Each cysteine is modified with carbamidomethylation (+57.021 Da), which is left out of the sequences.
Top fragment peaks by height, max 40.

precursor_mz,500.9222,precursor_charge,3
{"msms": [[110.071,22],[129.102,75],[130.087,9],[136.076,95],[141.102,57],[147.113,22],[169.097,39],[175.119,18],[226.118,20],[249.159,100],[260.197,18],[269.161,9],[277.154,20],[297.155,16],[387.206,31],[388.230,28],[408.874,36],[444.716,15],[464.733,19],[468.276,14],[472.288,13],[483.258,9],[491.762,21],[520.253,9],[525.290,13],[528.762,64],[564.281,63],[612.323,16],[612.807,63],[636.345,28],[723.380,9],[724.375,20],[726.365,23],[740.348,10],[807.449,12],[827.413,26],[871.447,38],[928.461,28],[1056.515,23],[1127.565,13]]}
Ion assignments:
110.071 Imm-H
136.076 Imm-Y
141.102 int(PA-CO)
169.097 int(PA)
175.119 y1
226.118 int(PAG)
249.159 a2
277.154 b2
297.155 int(PAGA)
388.230 y4
408.874 y13^3
464.733 y9^2
520.253 y11-NH3^2
525.290 y5
528.762 y11^2
564.281 y12^2
612.323 y6
612.807 y13^2
726.365 y7
827.413 y8
928.461 y9
1056.515 y11
1127.565 y12
Candidate: LYPAGATTNSHGGVR 99%
Molecular formula: C64H101N21O21 | Bond coverage: 10 of 14 | Neutral mass: 1499.745 Da | Residues the ladder does not order: L1-Y2, G5-A6, G12-V14

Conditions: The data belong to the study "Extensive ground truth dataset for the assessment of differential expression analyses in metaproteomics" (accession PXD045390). Digestion of the proteins employed trypsin. Spectra were acquired by HCD fragmentation; the instrument was Orbitrap Exploris 480.